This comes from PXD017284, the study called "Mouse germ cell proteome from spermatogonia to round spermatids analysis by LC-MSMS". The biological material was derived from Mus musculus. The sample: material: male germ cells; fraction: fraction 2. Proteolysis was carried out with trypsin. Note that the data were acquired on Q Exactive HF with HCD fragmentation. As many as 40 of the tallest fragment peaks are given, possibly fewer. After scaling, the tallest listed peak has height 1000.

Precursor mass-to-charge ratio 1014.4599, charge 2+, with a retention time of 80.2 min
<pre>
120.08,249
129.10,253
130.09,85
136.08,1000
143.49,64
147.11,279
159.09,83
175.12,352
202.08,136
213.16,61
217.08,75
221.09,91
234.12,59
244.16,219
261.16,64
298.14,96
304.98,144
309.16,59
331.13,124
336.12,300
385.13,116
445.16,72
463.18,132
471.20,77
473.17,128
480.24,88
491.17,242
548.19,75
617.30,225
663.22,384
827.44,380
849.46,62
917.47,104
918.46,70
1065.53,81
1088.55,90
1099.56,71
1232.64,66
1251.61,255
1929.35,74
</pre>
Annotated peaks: -
Ranking: no confident match
Measured neutral mass: 2026.905 Da